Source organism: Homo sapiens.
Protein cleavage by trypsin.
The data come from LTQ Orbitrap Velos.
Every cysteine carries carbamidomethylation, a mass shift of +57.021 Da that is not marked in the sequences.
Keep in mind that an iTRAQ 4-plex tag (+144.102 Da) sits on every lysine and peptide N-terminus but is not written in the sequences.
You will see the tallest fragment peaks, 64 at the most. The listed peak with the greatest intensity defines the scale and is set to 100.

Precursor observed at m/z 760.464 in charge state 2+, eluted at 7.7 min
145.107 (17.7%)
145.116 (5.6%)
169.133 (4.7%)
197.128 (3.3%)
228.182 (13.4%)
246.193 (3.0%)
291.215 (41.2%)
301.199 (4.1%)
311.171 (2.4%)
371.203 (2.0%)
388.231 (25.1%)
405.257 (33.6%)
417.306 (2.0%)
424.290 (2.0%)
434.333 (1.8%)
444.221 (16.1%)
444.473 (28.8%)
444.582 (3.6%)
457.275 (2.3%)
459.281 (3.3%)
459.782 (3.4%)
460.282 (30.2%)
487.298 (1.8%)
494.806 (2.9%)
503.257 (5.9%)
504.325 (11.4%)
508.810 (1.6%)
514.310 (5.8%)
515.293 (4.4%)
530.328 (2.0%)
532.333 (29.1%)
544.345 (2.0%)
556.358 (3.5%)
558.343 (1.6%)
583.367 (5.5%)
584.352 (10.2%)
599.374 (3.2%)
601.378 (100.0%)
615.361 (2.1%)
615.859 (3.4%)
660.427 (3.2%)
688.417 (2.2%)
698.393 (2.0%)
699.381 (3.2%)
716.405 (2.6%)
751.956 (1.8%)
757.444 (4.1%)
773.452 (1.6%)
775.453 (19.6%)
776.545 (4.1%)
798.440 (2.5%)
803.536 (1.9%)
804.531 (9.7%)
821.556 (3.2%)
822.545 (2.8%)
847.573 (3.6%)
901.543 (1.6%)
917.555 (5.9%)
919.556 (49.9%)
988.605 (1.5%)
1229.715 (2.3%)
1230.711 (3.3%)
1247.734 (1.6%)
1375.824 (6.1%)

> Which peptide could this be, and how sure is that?
KDKDPVNK (almost certain)

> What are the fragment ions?
291.215	y1
405.257	y2
504.325	y3
601.378	y4
716.405	y5
988.605	y6
494.806	y6^2
417.306	b1
532.333	b2
804.531	b3
919.556	b4
460.282	b4^2
508.810	b5^2
558.343	b6^2
1229.715	b7
615.361	b7^2
388.231	y2-17
487.298	y3-17
583.367	y4-18
584.352	y4-17
698.393	y5-18
699.381	y5-17
901.543	b4-18
751.956	prec-17^2
169.133	internal PV-28
197.128	internal PV
311.171	internal PVN
503.257	internal DKD
145.107	tag ion
1230.711	b7 isotope

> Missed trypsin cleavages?
After K1 and K3; 2 in total.

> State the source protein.
Small ribosomal subunit protein eS25 (RPS25, P62851), residues 18 to 25.

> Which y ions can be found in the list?
y1, y2, y3, y4, y5 and y6.